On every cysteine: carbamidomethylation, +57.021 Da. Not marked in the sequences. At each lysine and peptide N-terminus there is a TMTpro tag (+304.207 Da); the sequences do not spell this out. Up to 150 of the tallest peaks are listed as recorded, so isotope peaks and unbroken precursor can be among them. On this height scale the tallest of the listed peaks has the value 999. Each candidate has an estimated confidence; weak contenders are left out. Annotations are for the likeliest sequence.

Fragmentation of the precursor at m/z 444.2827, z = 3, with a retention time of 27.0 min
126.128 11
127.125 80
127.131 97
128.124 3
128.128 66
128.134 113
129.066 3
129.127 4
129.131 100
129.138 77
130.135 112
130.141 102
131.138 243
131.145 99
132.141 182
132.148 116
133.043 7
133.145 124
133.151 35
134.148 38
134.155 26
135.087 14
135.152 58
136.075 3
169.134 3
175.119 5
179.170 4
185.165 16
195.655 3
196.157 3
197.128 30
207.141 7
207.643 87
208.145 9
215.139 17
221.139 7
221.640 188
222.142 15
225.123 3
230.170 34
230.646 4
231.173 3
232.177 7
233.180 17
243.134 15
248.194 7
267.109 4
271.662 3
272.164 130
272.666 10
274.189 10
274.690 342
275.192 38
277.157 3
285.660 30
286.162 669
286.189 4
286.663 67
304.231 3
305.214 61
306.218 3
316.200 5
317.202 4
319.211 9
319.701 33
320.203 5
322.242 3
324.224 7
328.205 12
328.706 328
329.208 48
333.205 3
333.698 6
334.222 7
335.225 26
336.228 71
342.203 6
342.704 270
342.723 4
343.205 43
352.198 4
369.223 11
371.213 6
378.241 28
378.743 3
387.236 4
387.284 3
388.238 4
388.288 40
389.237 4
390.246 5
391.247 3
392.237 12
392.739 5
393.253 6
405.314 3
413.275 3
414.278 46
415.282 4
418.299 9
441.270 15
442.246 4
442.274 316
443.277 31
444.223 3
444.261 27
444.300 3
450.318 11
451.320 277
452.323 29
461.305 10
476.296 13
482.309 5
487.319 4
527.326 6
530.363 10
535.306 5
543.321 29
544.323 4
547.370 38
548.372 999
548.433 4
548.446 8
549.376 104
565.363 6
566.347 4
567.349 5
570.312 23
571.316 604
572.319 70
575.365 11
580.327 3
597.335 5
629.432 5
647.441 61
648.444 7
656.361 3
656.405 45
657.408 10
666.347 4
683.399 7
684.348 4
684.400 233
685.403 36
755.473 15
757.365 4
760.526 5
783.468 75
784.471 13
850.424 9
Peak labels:
| m/z | ion |
|---|---|
| 126.128 | reporter |
| 127.125 | reporter |
| 127.131 | reporter |
| 128.124 | reporter |
| 128.128 | reporter |
| 128.134 | reporter |
| 129.127 | reporter |
| 129.131 | reporter |
| 129.138 | reporter |
| 130.135 | reporter |
| 130.141 | reporter |
| 131.138 | reporter |
| 131.145 | reporter |
| 132.141 | reporter |
| 132.148 | reporter |
| 133.145 | reporter |
| 133.151 | reporter |
| 134.148 | reporter |
| 134.155 | reporter |
| 135.152 | reporter |
| 274.690 | y2++ |
| 275.192 | y2++ M+1 |
| 305.214 | tag ion |
| 306.218 | tag ion M+1 |
| 324.224 | y3++ |
| 441.270 | y6-NH3++ |
| 451.320 | y1 |
| 452.323 | y1 M+1 |
| 530.363 | y2-H2O |
| 548.372 | y2 |
| 549.376 | y2 M+1 |
| 629.432 | y3-H2O |
| 647.441 | y3 |
| 648.444 | y3 M+1 |
| 656.405 | a4 |
| 657.408 | a4 M+1 |
| 684.400 | b4 |
| 685.403 | b4 M+1 |
| 755.473 | a5 |
| 783.468 | b5 |
| 784.471 | b5 M+1 |
Assignment: QPGPVPK (prob. 85%); else something else (prob. 15%)
Modified residues: only the fixed ones; Monoisotopic mass: 1329.8266 Da; Share of listed intensity explained: 52%; Protein: Wolframin (Wfs1, P56695); Protein positions: 216-222; Stretches of unproven order: Q1-P4

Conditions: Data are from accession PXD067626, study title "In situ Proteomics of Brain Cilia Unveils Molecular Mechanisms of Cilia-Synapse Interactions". The material is from Mus musculus. Experimental condition: extract: streptavidin-enriched biotinylated proteins; fraction: fraction 5. Protease: trypsin. Spectra were acquired by HCD fragmentation.